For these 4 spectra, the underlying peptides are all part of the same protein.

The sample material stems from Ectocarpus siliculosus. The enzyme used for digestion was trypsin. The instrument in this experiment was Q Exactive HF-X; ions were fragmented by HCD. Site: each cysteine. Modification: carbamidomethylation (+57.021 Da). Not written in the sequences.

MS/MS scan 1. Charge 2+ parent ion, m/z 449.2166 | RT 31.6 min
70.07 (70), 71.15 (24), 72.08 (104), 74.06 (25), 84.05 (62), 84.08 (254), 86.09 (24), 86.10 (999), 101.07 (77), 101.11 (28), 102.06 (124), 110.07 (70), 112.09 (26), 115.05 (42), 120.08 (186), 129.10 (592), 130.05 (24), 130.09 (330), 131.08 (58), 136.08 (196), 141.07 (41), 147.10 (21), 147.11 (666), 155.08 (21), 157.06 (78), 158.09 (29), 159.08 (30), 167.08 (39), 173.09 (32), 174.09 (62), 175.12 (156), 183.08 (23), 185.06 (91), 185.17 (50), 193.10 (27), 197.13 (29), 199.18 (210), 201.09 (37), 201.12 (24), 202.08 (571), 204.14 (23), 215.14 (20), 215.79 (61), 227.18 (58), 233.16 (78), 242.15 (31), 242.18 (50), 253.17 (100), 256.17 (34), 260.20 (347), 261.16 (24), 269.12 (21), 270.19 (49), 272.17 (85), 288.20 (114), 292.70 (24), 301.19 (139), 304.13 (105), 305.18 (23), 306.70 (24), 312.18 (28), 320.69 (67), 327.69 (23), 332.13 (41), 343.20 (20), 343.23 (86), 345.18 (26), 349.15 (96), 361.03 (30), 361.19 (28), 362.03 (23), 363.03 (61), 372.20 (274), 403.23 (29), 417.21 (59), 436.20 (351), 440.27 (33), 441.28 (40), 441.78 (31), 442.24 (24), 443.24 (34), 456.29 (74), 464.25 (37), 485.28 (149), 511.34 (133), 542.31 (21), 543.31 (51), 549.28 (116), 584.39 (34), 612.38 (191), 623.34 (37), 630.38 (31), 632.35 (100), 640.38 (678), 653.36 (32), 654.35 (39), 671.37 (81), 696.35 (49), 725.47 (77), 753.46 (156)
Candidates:
  SNFLGGM[+15.9949]R: 0.98
Identified fragments:
86.10: immonium L/I
202.08: b2
436.20: y4
372.20: y4-CH4SO
120.08: immonium F
175.12: y1
485.28: y5-CH4SO
549.28: y5
632.35: y6-CH4SO
349.15: b3
185.06: b2-NH3
174.09: a2
696.35: y6
332.13: b3-NH3
158.09: y1-NH3
112.09: immonium R-NH3

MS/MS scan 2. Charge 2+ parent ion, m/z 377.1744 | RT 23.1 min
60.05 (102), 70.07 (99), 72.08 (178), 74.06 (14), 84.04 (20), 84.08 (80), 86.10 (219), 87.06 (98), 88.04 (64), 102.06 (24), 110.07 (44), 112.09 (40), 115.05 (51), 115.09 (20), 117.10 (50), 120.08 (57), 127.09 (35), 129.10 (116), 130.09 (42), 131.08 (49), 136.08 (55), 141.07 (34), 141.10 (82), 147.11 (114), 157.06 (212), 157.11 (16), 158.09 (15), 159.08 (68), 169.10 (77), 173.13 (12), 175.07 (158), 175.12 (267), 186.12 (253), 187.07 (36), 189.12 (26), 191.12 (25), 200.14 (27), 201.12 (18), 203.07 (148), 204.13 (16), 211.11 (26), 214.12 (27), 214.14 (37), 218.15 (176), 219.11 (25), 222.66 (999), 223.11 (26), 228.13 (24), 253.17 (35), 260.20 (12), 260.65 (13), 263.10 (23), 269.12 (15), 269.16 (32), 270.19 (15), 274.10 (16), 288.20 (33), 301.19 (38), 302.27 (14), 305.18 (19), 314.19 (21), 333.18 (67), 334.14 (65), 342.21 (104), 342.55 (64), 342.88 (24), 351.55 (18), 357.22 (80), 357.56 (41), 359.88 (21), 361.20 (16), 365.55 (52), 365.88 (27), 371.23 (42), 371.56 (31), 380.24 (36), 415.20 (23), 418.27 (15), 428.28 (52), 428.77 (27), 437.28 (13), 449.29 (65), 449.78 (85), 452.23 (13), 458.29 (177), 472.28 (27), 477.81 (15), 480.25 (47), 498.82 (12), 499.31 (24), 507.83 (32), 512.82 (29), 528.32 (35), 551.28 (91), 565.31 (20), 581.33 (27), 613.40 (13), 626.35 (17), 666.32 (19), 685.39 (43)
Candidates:
  SDAFDAK: 0.99
Identified fragments:
218.15: y2
175.07: a2
203.07: b2
129.10: y1-H2O
147.11: y1
60.05: a1
551.28: y5
84.08: immonium K-NH3
333.18: y3
88.04: immonium D
120.08: immonium F
480.25: y4
130.09: y1-NH3
200.14: y2-H2O
666.32: y6
201.12: y2-NH3
274.10: b3

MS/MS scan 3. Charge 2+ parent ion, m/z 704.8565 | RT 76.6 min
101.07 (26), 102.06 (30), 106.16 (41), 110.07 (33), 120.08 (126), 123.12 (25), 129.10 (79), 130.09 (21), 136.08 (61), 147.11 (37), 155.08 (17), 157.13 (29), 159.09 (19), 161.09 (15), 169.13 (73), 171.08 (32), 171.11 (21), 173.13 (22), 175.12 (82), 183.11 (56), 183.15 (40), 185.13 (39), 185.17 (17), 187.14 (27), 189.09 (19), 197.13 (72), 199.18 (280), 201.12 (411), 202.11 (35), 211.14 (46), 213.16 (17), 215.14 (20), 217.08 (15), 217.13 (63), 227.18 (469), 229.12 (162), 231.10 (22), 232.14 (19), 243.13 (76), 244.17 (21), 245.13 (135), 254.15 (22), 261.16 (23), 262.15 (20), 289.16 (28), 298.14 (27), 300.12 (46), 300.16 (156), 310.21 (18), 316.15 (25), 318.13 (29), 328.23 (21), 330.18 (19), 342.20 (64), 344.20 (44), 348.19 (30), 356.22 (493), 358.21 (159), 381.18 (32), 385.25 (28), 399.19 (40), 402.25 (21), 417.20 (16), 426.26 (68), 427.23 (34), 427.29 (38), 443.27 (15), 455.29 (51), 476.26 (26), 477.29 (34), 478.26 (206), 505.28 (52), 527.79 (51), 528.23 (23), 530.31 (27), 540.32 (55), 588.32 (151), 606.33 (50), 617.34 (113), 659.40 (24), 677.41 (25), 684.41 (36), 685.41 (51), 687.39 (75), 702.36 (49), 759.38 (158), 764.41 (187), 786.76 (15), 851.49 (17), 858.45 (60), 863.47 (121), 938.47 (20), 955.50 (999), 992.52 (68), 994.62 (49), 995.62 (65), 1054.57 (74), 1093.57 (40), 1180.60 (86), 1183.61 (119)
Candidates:
  DISTEVFSQLNR: 0.99
Identified fragments:
201.12: a2
764.41: y6
229.12: b2
120.08: immonium F
863.47: y7
617.34: y5
1180.60: y10
175.12: y1
992.52: y8
300.12: internal STE-H2O
399.19: b4-H2O
1093.57: y9
102.06: immonium E
318.13: internal STE
289.16: y2
298.14: b3-H2O
101.07: immonium Q
316.15: b3
528.23: b5-H2O
402.25: y3
417.20: b4

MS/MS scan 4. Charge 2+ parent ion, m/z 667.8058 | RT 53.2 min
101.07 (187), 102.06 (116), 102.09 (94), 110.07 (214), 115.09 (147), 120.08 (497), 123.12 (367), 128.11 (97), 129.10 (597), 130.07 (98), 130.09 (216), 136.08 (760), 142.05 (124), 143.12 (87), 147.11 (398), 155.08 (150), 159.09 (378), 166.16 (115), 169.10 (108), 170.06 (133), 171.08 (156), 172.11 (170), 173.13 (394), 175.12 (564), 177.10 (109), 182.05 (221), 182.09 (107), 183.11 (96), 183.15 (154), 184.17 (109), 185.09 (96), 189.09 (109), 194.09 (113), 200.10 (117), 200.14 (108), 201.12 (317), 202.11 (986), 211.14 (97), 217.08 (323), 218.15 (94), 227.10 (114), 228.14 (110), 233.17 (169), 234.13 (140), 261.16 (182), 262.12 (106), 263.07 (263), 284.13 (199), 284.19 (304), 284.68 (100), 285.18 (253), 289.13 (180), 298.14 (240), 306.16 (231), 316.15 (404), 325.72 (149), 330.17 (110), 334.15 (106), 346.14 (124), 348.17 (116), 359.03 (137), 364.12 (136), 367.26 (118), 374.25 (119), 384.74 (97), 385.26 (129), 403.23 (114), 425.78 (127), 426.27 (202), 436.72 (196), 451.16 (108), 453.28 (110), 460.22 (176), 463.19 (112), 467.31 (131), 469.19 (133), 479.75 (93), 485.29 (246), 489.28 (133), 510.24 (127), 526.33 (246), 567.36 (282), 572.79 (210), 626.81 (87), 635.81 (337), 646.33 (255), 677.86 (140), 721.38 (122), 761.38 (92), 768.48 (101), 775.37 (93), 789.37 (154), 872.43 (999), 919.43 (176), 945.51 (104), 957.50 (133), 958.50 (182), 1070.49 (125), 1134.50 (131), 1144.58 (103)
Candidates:
  VTDM[+15.9949]PEGWLDR: 0.99
Identified fragments:
872.43: y7
175.12: y1
316.15: b3
173.13: a2
159.09: immonium W
635.81: precursor-CH4SO++
201.12: b2
646.33: y5
298.14: b3-H2O
284.13: internal PEG
436.72: y7++
364.12: internal TDM[+15.9949]
1134.50: y9
510.24: y8++
1070.49: y9-CH4SO
102.06: immonium E
403.23: y3
463.19: b4
183.11: b2-H2O
775.37: y6

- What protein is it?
  L-type lectin-like domain-containing protein (Esi_0000_0111, D8LAZ3).

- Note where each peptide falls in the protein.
  VTDMPEGWLDR (264-274), SDAFDAK (303-309), DISTEVFSQLNR (374-385), SNFLGGMR (459-466).

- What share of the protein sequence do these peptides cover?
  They cover 38 of 466 residues (8%).